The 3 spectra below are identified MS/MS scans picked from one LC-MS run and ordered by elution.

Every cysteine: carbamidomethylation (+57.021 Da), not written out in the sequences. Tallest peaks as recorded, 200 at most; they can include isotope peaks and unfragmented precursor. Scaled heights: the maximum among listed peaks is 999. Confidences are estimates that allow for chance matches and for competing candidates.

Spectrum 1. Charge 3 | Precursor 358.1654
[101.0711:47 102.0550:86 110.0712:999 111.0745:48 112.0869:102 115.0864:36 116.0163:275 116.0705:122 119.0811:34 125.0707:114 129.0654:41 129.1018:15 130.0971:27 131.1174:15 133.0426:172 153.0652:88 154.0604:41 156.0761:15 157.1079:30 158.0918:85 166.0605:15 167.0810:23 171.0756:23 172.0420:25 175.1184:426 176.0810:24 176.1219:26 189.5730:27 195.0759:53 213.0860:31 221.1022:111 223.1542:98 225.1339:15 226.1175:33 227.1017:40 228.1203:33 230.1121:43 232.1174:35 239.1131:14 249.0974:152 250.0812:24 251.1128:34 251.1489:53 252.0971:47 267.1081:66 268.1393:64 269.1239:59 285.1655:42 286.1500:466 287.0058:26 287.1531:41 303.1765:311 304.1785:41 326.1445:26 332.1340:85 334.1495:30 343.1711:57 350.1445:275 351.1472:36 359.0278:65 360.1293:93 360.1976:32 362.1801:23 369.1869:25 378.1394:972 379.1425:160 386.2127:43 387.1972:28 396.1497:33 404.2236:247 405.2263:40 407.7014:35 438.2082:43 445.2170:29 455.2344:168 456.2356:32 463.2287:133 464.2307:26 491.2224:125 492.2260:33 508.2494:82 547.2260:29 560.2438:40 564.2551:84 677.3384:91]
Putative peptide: EEHLCTQR
Chance of being right: 0.99
Next best: n/a
Peaks accounted for: Q immonium at 101.0711; a1 at 102.0550; H immonium at 110.0712; H immonium+i at 111.0745; R-NH3 immonium at 112.0869; C(cam) immonium at 133.0426; y1-H2O at 157.1079; y1-NH3 at 158.0918; y1 at 175.1184; y1+i at 176.1219; b3-H2O^2 at 189.5730; int(HL-CO) at 223.1542; int(TQ) at 230.1121; int(EH-CO) at 239.1131; int(EH-H2O) at 249.0974; int(HL) at 251.1489; int(EH) at 267.1081; y2-H2O at 285.1655; y2-NH3 at 286.1500; y2-NH3+i at 287.1531; y2 at 303.1765; y2+i at 304.1785; b3-H2O at 378.1394; b3-H2O+i at 379.1425; y3-H2O at 386.2127; y3-NH3 at 387.1972; b3 at 396.1497; y3 at 404.2236; y3+i at 405.2263; y6^2 at 407.7014; b4-H2O at 491.2224; b4-H2O+i at 492.2260; y4-NH3 at 547.2260; y4 at 564.2551; y5 at 677.3384

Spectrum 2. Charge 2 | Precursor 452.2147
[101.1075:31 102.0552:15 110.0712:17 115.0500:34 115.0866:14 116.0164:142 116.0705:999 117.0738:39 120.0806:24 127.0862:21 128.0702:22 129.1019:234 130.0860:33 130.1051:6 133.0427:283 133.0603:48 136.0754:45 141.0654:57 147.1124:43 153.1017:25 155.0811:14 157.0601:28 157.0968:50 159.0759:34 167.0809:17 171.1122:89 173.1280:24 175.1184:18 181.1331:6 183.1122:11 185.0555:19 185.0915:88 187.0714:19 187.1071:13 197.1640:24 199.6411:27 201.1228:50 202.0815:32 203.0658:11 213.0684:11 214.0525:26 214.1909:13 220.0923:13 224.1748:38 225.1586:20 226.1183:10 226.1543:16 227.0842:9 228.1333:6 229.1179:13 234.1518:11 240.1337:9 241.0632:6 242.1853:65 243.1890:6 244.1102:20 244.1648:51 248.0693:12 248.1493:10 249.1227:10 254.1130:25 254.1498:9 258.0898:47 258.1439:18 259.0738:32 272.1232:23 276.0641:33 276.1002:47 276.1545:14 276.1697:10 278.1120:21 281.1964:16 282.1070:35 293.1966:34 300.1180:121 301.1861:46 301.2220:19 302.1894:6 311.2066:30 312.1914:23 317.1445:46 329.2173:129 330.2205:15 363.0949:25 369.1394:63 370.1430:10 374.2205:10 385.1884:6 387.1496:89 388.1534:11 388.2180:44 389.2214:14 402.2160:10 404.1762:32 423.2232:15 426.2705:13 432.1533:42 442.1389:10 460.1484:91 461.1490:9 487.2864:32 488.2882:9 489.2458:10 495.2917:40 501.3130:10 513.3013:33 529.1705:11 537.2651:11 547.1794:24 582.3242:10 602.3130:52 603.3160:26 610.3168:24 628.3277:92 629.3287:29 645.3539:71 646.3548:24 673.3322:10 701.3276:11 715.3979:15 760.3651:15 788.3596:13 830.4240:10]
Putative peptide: KLSPSDCP
Chance of being right: 0.99
Next best: n/a
Peaks accounted for: a1 at 101.1075; y1 at 116.0705; y1+i at 117.0738; C(cam) immonium at 133.0427; a2 at 214.1909; b2-H2O at 224.1748; b2-NH3 at 225.1586; b2 at 242.1853; b2+i at 243.1890; b5-H2O^2 at 248.1493; int(SPS-H2O) at 254.1130; y2-H2O at 258.0898; int(SPS) at 272.1232; y2 at 276.1002; int(PSD-H2O) at 282.1070; int(PSD) at 300.1180; a3 at 301.2220; b3-H2O at 311.2066; b3-NH3 at 312.1914; b3 at 329.2173; b3+i at 330.2205; int(SDC) at 363.0949; int(SPSD) at 387.1496; int(SPSD)+i at 388.1534; b4 at 426.2705; y4-H2O at 460.1484; y4-H2O+i at 461.1490; b5-H2O at 495.2917; b5 at 513.3013; b6-H2O at 610.3168; b6 at 628.3277; b6+i at 629.3287; a7 at 760.3651; b7 at 788.3596

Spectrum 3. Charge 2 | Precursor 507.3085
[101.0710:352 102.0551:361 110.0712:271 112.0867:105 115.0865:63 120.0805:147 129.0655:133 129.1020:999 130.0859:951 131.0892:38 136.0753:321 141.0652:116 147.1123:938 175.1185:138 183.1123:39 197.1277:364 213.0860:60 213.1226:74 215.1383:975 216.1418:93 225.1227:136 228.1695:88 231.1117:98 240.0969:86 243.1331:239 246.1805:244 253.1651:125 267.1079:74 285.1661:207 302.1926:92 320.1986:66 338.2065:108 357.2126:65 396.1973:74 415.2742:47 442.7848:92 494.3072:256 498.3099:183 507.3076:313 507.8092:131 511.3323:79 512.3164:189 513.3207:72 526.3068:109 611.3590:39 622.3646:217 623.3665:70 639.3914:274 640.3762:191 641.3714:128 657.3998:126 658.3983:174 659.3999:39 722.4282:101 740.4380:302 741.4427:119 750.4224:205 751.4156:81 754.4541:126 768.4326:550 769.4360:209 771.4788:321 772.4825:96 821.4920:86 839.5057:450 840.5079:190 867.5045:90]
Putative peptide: ELLRQQVK
Chance of being right: 0.99
Next best: n/a
Peaks accounted for: Q immonium at 101.0710; a1 at 102.0551; R-NH3 immonium at 112.0867; y1-H2O at 129.1020; y1-NH3 at 130.0859; y1-NH3+i at 131.0892; y1 at 147.1123; a2 at 215.1383; a2+i at 216.1418; b2-H2O at 225.1227; y2-H2O at 228.1695; b2 at 243.1331; y2 at 246.1805; int(RQ) at 285.1661; b3-H2O at 338.2065; y3-NH3 at 357.2126; y7^2 at 442.7848; b4-H2O at 494.3072; p^2 at 507.3076; p^2+i at 507.8092; int(LLRQ) at 511.3323; b4 at 512.3164; b4+i at 513.3207; int(LRQQ) at 526.3068; b5-H2O at 622.3646; b5-H2O+i at 623.3665; b5 at 640.3762; y5-NH3 at 641.3714; y5 at 658.3983; y5+i at 659.3999; a6 at 740.4380; a6+i at 741.4427; b6-H2O at 750.4224; y6-NH3 at 754.4541; b6 at 768.4326; b6+i at 769.4360; y6 at 771.4788; y6+i at 772.4825; a7 at 839.5057; a7+i at 840.5079; b7 at 867.5045

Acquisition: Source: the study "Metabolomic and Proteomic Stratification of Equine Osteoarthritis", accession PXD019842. The sample was prepared from Equus caballus. Experimental condition: material: synovial fluid; extract: ProteoMiner depleted. Enzyme used for proteolysis: trypsin. Spectrometer: Q Exactive.